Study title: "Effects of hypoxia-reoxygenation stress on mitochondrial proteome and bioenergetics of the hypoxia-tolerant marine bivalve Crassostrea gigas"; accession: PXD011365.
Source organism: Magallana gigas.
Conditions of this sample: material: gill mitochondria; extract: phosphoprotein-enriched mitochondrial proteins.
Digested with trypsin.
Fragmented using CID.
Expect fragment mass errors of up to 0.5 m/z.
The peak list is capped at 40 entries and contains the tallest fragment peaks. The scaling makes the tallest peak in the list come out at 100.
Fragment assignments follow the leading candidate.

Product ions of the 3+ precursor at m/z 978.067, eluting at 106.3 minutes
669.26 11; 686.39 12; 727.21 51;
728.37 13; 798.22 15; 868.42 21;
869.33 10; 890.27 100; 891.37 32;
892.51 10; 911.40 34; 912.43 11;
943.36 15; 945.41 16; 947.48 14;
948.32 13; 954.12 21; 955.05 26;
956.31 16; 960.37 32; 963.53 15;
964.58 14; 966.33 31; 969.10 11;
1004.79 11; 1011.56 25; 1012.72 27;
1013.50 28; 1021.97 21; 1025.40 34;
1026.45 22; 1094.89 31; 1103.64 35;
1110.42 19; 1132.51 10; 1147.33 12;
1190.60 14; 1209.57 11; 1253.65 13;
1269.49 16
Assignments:
669.26: b6
727.21: y5
728.37: y5 iso1
798.22: b7
890.27: y6
891.37: y6 iso1
911.40: b8
912.43: b8 iso1
963.53: b18-H2O++
1011.56: y17++
1021.97: b19++
1025.40: b9
1026.45: b9 iso1
1103.64: b20++
1132.51: y19++
1147.33: y9
1253.65: b11
Leading candidate: HDATMIEINPMSESNDGTVYC[Carbamidomethyl]MDC[Propionamide]K [40%]